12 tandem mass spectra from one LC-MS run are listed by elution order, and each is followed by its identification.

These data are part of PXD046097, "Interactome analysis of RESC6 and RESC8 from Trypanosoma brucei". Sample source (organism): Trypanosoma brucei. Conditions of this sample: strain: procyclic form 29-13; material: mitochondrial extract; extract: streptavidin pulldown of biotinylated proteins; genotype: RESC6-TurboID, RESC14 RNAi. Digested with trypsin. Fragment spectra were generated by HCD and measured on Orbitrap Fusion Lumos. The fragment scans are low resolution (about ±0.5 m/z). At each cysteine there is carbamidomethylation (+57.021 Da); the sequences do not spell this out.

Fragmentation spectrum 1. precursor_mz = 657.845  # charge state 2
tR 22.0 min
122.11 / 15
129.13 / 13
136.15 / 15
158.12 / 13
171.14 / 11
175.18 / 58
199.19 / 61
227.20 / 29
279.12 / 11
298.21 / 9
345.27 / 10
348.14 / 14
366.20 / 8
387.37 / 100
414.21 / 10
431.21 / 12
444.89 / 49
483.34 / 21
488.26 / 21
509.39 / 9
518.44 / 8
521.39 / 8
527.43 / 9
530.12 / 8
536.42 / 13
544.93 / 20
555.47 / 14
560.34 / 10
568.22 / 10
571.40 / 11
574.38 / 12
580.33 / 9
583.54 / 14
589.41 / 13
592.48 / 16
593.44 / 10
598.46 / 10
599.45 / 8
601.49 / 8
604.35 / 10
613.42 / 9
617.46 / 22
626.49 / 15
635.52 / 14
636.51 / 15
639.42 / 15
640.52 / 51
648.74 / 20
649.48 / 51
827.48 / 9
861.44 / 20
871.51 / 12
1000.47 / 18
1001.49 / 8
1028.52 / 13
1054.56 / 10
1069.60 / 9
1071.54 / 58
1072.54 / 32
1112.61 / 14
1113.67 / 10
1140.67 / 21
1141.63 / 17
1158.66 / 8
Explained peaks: 175.18 is y1; 431.21 is y4; 488.26 is y5; 617.46 is y6; 387.37 is y7 2+; 444.89 is y8 2+; 509.39 is y9 2+; 544.93 is y10 2+; 601.49 is y11 2+; 227.20 is b2; 298.21 is b3; 827.48 is b7; 1069.60 is b10; 1140.67 is b11; 158.12 is y1-NH3; 1000.47 is y9-NH3; 1071.54 is y10-NH3; 199.19 is a2; 1112.61 is a11; 648.74 is p-H2O 2+; 1001.49 is y9-NH3 iso1; 1072.54 is y10-NH3 iso1; 1141.63 is b11 iso1
Likeliest peptide: LIAEDREGNAAR
How sure: 99%

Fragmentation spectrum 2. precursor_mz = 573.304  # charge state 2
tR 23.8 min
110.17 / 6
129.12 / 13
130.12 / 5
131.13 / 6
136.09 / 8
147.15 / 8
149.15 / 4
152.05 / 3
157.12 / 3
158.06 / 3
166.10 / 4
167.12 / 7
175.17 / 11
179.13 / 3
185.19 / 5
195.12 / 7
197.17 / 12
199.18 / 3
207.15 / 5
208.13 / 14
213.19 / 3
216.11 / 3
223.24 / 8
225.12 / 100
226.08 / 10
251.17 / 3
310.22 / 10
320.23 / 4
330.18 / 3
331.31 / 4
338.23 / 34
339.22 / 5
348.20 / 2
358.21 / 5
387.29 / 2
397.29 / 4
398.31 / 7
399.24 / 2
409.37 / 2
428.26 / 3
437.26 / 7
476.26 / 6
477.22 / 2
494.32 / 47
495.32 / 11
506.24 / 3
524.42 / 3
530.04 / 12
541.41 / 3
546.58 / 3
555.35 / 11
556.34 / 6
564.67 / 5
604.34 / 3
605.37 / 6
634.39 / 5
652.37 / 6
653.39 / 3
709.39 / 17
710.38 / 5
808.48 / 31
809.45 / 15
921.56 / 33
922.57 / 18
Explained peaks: 147.15 is y1; 397.29 is y3; 494.32 is y4; 709.39 is y6; 808.48 is y7; 921.56 is y8; 530.04 is y9 2+; 225.12 is b2; 338.23 is b3; 437.26 is b4; 524.42 is b5; 652.37 is b6; 129.12 is y1-H2O; 476.26 is y4-H2O; 604.34 is y5-H2O; 605.37 is y5-NH3; 207.15 is b2-H2O; 208.13 is b2-NH3; 320.23 is b3-H2O; 506.24 is b5-H2O; 634.39 is b6-H2O; 197.17 is a2; 409.37 is a4; 310.22 is y2 or a3; 110.17 is Imm-H; 136.09 is Imm-Y; 495.32 is y4 iso1; 653.39 is b6 iso1; 710.38 is y6 iso1; 809.45 is y7 iso1; 922.57 is y8 iso1
Likeliest peptide: SHIVSQPSYK
How sure: 99%

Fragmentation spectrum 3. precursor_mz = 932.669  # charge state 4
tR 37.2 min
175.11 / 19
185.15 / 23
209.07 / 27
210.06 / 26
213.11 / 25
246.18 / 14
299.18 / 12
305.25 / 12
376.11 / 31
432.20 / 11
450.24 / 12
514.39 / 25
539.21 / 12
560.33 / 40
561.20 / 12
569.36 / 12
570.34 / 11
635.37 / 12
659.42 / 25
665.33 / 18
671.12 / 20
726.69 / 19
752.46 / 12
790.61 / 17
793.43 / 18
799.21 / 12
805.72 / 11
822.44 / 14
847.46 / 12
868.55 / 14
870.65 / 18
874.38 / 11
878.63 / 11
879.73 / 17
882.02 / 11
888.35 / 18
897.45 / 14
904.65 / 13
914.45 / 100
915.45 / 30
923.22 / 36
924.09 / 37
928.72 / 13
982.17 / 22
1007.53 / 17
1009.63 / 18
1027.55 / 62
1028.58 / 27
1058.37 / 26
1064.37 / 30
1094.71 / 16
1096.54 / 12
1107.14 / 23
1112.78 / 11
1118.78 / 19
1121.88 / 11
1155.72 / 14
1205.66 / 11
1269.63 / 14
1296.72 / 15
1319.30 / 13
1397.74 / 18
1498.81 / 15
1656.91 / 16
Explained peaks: 175.11 is y1; 450.24 is y3; 665.33 is y5; 793.43 is y6; 1027.55 is y8; 514.39 is y8 2+; 1155.72 is y9; 1269.63 is y10; 635.37 is y10 2+; 1319.30 is y21 2+; 213.11 is b2; 376.11 is b3; 539.21 is b4; 432.20 is y3-H2O; 560.33 is y4-H2O; 185.15 is a2; 1009.63 is b15 2+ or y24 3+; 561.20 is y4-H2O iso1; 1028.58 is y8 iso1
Likeliest peptide: DPYYYNQFHNQQQQYNQQANQPHQSQQFR
How sure: 99%

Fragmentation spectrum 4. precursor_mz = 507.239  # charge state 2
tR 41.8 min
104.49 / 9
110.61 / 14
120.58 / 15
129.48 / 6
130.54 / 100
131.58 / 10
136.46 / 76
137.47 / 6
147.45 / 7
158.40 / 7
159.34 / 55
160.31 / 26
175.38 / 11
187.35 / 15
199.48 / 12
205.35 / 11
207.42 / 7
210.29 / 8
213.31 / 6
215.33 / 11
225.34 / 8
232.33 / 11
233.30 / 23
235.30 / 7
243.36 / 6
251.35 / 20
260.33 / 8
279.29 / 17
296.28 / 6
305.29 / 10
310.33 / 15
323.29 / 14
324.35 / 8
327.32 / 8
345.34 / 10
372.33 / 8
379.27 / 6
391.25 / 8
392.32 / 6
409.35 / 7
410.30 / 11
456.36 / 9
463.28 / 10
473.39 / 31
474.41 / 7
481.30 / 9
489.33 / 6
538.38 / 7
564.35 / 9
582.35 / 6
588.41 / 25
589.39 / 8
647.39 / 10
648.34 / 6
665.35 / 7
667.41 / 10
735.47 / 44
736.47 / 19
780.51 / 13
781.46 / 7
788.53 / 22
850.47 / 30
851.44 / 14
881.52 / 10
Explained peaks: 232.33 is y2; 345.34 is y3; 473.39 is y4; 588.41 is y5; 735.47 is y6; 850.47 is y7; 279.29 is b2; 327.32 is y3-H2O; 456.36 is y4-NH3; 474.41 is y4 iso1; 589.39 is y5 iso1; 736.47 is y6 iso1; 851.44 is y7 iso1
Likeliest peptide: YDFDQIGR
How sure: 99%

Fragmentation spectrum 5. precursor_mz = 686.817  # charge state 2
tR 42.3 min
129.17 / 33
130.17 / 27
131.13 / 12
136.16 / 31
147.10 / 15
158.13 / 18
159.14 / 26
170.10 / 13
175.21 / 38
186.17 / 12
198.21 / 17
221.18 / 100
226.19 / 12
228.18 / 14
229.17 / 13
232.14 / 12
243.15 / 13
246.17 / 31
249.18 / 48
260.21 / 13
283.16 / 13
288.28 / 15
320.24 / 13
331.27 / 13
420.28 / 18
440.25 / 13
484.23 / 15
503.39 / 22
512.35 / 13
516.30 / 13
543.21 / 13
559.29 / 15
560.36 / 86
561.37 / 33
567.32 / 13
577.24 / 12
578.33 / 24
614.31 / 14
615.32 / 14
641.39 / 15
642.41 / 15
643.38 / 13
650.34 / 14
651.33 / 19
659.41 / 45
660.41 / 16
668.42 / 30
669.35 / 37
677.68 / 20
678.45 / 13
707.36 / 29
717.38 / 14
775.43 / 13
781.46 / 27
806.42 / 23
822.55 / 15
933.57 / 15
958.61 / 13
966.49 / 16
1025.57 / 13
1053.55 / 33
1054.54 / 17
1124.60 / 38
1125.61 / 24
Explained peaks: 147.10 is y1; 260.21 is y2; 420.28 is y3; 578.33 is y5; 707.36 is y6; 806.42 is y7; 966.49 is y8; 1053.55 is y9; 1124.60 is y10; 249.18 is b2; 320.24 is b3; 567.32 is b5; 129.17 is y1-H2O; 560.36 is y5-H2O; 221.18 is a2; 561.37 is y5-H2O iso1; 1054.54 is y9 iso1; 1125.61 is y10 iso1
Likeliest peptide: TFASCVESACLK
How sure: 99%

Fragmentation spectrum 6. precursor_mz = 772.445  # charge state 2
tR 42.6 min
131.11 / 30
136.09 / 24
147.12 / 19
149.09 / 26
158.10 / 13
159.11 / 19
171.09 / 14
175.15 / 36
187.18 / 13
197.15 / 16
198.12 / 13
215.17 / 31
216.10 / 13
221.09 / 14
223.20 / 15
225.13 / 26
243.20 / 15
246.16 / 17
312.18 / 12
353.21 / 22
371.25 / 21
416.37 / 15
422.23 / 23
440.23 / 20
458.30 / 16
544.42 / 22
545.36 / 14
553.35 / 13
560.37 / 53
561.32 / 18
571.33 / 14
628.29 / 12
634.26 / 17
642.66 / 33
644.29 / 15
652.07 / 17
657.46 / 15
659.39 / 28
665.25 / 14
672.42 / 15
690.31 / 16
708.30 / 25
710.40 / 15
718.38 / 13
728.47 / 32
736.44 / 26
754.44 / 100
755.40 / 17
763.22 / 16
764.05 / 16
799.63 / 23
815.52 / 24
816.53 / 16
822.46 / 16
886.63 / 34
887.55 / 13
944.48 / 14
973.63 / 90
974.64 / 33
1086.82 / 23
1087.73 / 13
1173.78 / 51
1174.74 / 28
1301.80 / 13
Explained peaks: 175.15 is y1; 416.37 is y3; 544.42 is y4; 657.46 is y5; 728.47 is y6; 799.63 is y7; 886.63 is y8; 973.63 is y9; 1086.82 is y10; 1173.78 is y11; 1301.80 is y12; 243.20 is b2; 371.25 is b3; 458.30 is b4; 571.33 is b5; 642.66 is y12-H2O 2+; 225.13 is b2-H2O; 353.21 is b3-H2O; 440.23 is b4-H2O; 553.35 is b5-H2O; 215.17 is a2; 974.64 is y9 iso1; 1087.73 is y10 iso1; 1174.74 is y11 iso1
Likeliest peptide: EIQSLSSAAIQLKR
How sure: 99%

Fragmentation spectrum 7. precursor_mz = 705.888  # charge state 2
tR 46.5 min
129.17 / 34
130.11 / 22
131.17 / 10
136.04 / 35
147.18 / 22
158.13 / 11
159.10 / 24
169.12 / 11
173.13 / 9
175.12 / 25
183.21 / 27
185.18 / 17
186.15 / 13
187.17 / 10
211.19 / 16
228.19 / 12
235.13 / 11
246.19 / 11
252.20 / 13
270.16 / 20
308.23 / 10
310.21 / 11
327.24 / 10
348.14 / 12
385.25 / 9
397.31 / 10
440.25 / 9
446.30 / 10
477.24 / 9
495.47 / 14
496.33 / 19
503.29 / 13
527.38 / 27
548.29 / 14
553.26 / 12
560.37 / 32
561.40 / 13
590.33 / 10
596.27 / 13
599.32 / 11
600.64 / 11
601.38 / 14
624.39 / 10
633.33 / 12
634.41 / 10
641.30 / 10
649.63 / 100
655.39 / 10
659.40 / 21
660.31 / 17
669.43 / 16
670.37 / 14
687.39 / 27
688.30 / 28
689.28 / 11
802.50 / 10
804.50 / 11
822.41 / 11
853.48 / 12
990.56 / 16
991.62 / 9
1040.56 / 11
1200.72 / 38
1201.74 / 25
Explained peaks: 147.18 is y1; 310.21 is y2; 397.31 is y3; 496.33 is y4; 853.48 is y7; 990.56 is y8; 1200.72 is y10; 649.63 is y11 2+; 211.19 is b2; 308.23 is b3; 687.39 is b6; 129.17 is y1-H2O; 669.43 is b6-H2O; 183.21 is a2; 659.40 is a6; 136.04 is Imm-Y; 991.62 is y8 iso1; 1201.74 is y10 iso1
Likeliest peptide: LPPLHELDVSYK
How sure: 99%

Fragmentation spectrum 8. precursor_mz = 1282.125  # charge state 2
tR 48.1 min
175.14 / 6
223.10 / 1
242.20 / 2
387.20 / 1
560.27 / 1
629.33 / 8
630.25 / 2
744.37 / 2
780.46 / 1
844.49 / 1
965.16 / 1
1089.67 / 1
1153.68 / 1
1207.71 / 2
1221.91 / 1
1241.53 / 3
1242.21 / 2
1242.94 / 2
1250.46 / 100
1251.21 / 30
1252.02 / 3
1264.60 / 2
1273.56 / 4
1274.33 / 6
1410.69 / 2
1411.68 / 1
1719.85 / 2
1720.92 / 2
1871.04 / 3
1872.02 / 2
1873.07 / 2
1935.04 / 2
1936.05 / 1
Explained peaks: 175.14 is y1; 387.20 is y3; 629.33 is y5; 744.37 is y6; 844.49 is b8; 1153.68 is b11; 1935.04 is b18; 242.20 is a2; 630.25 is y5 iso1; 1936.05 is b18 iso1
Likeliest peptide: RIM(+15.99)EAAGVPIVPGYYGEDQNPDR
How sure: 90%

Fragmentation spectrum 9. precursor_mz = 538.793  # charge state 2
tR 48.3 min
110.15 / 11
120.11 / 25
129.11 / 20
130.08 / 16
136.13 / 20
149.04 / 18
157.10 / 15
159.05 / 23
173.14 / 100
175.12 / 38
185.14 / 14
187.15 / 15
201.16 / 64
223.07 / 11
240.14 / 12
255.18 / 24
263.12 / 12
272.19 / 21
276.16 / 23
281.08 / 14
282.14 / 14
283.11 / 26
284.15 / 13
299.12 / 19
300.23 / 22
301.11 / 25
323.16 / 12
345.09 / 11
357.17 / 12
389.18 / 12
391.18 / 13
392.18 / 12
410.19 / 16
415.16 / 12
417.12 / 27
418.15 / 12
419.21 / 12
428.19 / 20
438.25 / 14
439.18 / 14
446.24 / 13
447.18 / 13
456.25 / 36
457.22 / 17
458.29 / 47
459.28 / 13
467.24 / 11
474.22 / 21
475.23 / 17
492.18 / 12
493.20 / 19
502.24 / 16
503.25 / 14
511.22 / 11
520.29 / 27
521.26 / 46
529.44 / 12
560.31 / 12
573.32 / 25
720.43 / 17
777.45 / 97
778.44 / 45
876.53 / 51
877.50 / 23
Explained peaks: 175.12 is y1; 458.29 is y4; 573.32 is y5; 720.43 is y6; 777.45 is y7; 389.18 is y7 2+; 876.53 is y8; 201.16 is b2; 300.23 is b3; 357.17 is b4; 157.10 is y1-H2O; 255.18 is y2-NH3; 173.14 is a2; 272.19 is y2 or a3; 120.11 is Imm-F; 459.28 is y4 iso1; 778.44 is y7 iso1; 877.50 is y8 iso1
Likeliest peptide: SLVGFDSVPR
How sure: 99%

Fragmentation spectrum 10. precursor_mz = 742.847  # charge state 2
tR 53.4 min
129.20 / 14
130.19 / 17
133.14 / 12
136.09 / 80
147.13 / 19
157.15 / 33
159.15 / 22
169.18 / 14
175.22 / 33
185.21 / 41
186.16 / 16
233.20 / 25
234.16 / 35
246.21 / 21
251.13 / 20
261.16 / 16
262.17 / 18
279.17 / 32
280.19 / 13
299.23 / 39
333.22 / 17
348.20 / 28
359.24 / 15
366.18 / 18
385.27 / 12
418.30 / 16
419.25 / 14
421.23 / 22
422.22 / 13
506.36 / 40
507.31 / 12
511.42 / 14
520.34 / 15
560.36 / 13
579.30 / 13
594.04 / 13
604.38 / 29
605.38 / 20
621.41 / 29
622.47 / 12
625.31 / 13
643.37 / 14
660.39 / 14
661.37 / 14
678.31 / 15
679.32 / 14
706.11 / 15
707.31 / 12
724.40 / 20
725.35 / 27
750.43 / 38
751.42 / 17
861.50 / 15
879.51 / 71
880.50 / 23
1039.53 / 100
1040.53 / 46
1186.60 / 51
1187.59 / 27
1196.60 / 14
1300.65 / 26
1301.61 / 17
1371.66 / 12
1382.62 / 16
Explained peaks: 175.22 is y1; 246.21 is y2; 359.24 is y3; 506.36 is y4; 621.41 is y5; 750.43 is y6; 879.51 is y7; 1039.53 is y8; 520.34 is y8 2+; 1186.60 is y9; 594.04 is y9 2+; 1300.65 is y10; 1371.66 is y11; 185.21 is b2; 299.23 is b3; 604.38 is y5-NH3; 861.50 is y7-H2O; 418.30 is a4; 157.15 is a2 or y1-H2O; 507.31 is y4 iso1; 622.47 is y5 iso1; 751.42 is y6 iso1; 880.50 is y7 iso1; 1040.53 is y8 iso1; 1187.59 is y9 iso1; 1301.61 is y10 iso1
Likeliest peptide: LANFCEEDFLAR
How sure: 99%

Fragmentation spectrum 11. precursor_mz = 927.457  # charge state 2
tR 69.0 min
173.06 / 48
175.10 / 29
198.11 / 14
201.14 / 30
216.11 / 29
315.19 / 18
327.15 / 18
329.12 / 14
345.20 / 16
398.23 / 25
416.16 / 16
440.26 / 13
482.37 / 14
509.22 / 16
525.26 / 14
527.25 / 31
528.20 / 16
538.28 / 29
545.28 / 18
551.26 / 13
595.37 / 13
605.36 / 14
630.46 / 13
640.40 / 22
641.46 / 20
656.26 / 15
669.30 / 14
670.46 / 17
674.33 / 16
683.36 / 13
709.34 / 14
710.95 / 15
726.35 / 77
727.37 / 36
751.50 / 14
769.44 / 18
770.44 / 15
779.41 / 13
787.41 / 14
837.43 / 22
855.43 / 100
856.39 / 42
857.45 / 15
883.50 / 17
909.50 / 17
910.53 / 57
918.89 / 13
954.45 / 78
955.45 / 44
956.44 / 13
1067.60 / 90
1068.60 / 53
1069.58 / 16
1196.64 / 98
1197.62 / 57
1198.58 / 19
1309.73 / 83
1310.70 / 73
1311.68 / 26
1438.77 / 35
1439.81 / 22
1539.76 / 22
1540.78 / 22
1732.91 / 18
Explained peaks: 175.10 is y1; 538.28 is y4; 669.30 is y5; 726.35 is y6; 855.43 is y7; 954.45 is y8; 1067.60 is y9; 1196.64 is y10; 1309.73 is y11; 1438.77 is y12; 1539.76 is y13; 201.14 is b2; 315.19 is b3; 416.16 is b4; 545.28 is b5; 787.41 is b7; 709.34 is y6-NH3; 837.43 is y7-H2O; 525.26 is y9-H2O 2+; 710.95 is y12-H2O 2+; 398.23 is b4-H2O; 527.25 is b5-H2O; 640.40 is b6-H2O; 769.44 is b7-H2O; 883.50 is b8-NH3; 173.06 is a2; 630.46 is a6; 727.37 is y6 iso1; 856.39 is y7 iso1; 955.45 is y8 iso1; 1068.60 is y9 iso1; 1197.62 is y10 iso1; 1310.70 is y11 iso1; 1439.81 is y12 iso1; 1540.78 is y13 iso1
Likeliest peptide: SLNTELELVEGMSFER
How sure: 99%

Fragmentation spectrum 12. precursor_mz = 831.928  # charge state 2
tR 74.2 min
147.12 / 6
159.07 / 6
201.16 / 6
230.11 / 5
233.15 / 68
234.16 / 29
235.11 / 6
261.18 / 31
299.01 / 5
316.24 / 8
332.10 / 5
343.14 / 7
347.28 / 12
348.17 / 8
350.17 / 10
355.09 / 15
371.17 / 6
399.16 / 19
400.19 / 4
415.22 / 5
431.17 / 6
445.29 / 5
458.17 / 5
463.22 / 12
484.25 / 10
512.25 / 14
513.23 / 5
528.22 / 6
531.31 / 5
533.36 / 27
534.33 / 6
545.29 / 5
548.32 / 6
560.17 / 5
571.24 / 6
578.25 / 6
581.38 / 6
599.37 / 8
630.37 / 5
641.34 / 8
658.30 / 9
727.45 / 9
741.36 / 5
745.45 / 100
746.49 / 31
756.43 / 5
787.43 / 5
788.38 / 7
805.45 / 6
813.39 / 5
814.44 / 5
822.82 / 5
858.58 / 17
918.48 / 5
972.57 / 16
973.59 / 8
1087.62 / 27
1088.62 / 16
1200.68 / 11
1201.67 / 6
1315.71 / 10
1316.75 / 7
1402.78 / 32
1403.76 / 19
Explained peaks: 147.12 is y1; 234.16 is y2; 347.28 is y3; 533.36 is y4; 745.45 is y6; 858.58 is y7; 972.57 is y8; 1087.62 is y9; 1200.68 is y10; 1315.71 is y11; 658.30 is y11 2+; 1402.78 is y12; 261.18 is b2; 463.22 is b4; 805.45 is b7; 918.48 is b8; 630.37 is y5-H2O; 727.45 is y6-H2O; 445.29 is b4-H2O; 787.43 is b7-H2O; 788.38 is b7-NH3; 233.15 is a2; 548.32 is a5; 159.07 is Imm-W; 534.33 is y4 iso1; 746.49 is y6 iso1; 973.59 is y8 iso1; 1088.62 is y9 iso1; 1201.67 is y10 iso1; 1403.76 is y12 iso1
Likeliest peptide: LFSDLDNLPDWLSK
How sure: 99%